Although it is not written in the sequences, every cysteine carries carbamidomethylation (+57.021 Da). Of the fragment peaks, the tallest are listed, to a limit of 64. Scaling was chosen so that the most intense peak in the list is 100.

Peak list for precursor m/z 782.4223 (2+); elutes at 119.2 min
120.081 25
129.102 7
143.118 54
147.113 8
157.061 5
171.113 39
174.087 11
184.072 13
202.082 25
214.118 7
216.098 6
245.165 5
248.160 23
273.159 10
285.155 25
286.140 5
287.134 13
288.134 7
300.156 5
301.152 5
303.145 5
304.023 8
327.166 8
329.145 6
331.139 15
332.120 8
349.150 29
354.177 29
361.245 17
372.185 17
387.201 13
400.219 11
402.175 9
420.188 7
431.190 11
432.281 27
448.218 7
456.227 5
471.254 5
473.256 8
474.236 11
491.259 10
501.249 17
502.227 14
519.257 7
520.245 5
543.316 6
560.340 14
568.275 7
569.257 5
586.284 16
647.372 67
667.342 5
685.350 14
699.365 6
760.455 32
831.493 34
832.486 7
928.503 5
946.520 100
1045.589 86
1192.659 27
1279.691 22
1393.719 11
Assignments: 147.11 -> y1 +K, 248.16 -> y2 +T, 361.25 -> y3 +L, 432.28 -> y4 +A, 560.34 -> y5 +Q, 647.37 -> y6 +S, 760.46 -> y7 +I, 831.49 -> y8 +A, 946.52 -> y9 +D, 1045.59 -> y10 +V, 1192.66 -> y11 +F, 1279.69 -> y12 +S, 1393.72 -> y13 +N, 171.11 -> b2 +AV, 285.16 -> b3 +N, 372.19 -> b4 +S, 519.26 -> b5 +F, 129.10 -> y1-18, 543.32 -> y5-17, 928.50 -> y9-18, 354.18 -> b4-18, 501.25 -> b5-18, 502.23 -> b5-17, 143.12 -> a2, 491.26 -> a5, 174.09 -> int NS-28, 184.07 -> int NS-18, 202.08 -> int NS, 214.12 -> int VN, 216.10 -> int SQ, 286.14 -> int VDA, 287.13 -> int SQA, 300.16 -> int DAI, 301.15 -> int VNS, 331.14 -> int NSF-18, 349.15 -> int NSF, 400.22 -> int AISQ, 448.22 -> int VNSF, 120.08 -> immonium F
Assignment: AVNSFVDAISQALTK
Certainty: 99%
PTMs: none
Share of listed intensity explained: 82%
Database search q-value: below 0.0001
From protein: DNA-binding protein HU (hup, A0AAI8QHU3)
Location: 25-39
Protein's organism: Helicobacter cinaedi
Observed mass: 1562.830 Da
Order taken from the database: A1-V2

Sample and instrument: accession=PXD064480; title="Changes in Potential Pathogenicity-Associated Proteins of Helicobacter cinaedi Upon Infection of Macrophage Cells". Sampled organism(s): Helicobacter cinaedi CCUG 18818 = ATCC BAA-847. Conditions of this sample: strain: ATCC BAA-847. Protease used: trypsin. MS instrument: Q Exactive HF.